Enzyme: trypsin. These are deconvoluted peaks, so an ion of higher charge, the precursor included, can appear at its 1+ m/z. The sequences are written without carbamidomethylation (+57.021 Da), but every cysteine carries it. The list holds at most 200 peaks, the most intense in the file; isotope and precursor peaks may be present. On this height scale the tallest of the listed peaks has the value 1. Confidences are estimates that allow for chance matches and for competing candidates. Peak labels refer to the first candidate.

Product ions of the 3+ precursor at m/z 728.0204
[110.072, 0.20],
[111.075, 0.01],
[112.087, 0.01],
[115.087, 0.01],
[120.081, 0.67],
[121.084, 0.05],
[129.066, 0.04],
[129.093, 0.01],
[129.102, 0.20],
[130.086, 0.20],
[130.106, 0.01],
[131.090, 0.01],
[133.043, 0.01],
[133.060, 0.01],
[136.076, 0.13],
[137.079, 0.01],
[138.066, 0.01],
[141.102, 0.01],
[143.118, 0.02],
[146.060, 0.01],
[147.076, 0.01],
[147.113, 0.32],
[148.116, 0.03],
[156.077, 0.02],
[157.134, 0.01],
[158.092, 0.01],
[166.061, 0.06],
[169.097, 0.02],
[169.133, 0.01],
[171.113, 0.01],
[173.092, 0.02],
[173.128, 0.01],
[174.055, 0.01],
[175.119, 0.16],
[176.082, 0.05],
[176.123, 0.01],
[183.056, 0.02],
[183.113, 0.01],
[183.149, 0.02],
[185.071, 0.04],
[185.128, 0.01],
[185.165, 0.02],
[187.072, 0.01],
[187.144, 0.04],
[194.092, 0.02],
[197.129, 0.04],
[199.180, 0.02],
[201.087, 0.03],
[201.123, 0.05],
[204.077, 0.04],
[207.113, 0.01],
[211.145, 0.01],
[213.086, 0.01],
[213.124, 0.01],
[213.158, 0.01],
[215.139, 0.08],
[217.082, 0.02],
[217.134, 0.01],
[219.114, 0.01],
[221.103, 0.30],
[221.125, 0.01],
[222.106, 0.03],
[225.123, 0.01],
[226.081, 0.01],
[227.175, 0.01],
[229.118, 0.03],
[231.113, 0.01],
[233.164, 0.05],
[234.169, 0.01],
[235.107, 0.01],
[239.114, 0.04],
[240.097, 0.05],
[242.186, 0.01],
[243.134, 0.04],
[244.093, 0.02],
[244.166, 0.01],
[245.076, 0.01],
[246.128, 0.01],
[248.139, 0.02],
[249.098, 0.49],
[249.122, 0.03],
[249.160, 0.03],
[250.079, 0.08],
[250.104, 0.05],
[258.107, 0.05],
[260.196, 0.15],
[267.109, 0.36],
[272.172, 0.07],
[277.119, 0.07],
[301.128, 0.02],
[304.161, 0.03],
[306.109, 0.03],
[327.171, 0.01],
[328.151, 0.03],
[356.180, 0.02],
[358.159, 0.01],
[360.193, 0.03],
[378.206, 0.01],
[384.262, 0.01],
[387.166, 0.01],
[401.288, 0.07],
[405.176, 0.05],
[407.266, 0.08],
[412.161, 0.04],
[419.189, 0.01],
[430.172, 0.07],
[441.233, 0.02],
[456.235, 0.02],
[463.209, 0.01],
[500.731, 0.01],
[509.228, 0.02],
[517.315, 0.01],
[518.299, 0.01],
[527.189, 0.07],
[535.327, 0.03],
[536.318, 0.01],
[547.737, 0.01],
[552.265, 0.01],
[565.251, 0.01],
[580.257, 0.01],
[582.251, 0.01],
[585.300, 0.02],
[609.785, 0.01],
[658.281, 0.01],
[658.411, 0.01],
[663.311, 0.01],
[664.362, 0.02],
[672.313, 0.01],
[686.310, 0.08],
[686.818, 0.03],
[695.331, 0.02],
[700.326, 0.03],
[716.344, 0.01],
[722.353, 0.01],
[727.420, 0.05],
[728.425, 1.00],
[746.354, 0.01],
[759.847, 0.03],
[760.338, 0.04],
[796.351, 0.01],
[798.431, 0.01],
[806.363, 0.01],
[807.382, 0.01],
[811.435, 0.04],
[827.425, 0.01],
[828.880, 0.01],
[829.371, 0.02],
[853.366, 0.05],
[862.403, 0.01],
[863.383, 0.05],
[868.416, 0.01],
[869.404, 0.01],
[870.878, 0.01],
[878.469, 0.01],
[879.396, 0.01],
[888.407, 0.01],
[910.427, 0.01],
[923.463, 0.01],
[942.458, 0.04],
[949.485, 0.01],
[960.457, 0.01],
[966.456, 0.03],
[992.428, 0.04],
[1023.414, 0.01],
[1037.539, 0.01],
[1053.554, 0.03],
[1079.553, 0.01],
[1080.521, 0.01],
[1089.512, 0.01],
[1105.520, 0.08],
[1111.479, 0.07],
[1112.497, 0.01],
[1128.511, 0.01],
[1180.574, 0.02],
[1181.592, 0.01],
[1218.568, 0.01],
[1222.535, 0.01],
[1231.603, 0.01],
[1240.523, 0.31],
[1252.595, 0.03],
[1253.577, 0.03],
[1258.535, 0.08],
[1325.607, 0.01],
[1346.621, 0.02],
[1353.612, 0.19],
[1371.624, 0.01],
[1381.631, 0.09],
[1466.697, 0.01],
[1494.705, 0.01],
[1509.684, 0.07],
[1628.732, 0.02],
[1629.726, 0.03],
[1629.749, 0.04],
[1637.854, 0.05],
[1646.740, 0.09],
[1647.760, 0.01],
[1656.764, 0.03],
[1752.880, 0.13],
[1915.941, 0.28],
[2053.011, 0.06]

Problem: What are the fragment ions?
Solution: y(1) +K at 147.113 | y(2) +I at 260.196 | y(3) +F at 407.266 | y(4) +Q at 535.327 | y(5) +E at 664.362 | y(6) +F at 811.435 | y(8) +EL at 1053.554 | y(13) at 1637.854 | y(14) +D at 1752.880 | y(15) +Y at 1915.941 | y(16) +H at 2053.011 | b(2) +EH at 267.109 | b(3) +Y at 430.172 | b(5) +DL at 658.281 | b(9)++ at 565.251 | b(10) +E at 1258.535 | b(11) +L at 1371.624 | b(11)++ at 686.310 | b(12)++ +F at 759.847 | y(1)-H2O at 129.102 | y(1)-NH3 at 130.086 | y(2)-H2O at 242.186 | y(4)-H2O at 517.315 | y(4)-NH3 at 518.299 | b(2)-H2O at 249.098 | b(3)-H2O at 412.161 | b(4)-H2O at 527.189 | b(7)-H2O++ at 463.209 | b(9)-H2O at 1111.479 | b(10)-H2O at 1240.523 | b(11)-H2O at 1353.612 | b(13)-H2O at 1629.726 | b(14)-H2O++ at 879.396 | a(2) at 239.114 | internal AD at 187.072 | internal DL-CO at 201.123 | internal LE-CO at 215.139 | internal DE-CO at 217.082 | internal LE-H2O at 225.123 | internal DL at 229.118 | internal EQ-H2O at 240.097 | internal LE at 243.134 | internal DE at 245.076 | internal FE-CO at 249.122 | internal EQ at 258.107 | internal FE at 277.119 | internal HY at 301.128 | internal DLE at 358.159 | internal FEQ-H2O at 387.166 | internal FEQ at 405.176 | immonium H at 110.072 | immonium R-NH3 at 112.087 | immonium F at 120.081 | immonium Y at 136.076 | immonium H M+1 at 111.075 | immonium F M+1 at 121.084 | y(1)-H2O M+1 at 130.106 | y(1)-NH3 M+1 at 131.090 | immonium Y M+1 at 137.079 | y(1) M+1 at 148.116 | b(11)++ M+1 at 686.818

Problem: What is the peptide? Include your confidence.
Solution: EHYDLERADELFEQFIK
Certainty: confident, 99%

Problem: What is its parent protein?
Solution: SFRICE_025813 (LOC118264679, A0A2H1W9H6, Spodoptera frugiperda), residues 29 to 45.

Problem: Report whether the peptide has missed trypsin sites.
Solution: n = 1; after R7.

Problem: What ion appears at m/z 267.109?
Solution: What appears at m/z 267.109 is b(2), namely the first 2 residues (EH), charge 1+.

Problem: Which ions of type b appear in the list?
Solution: b2, b3, b5, b9, b10, b11 and b12.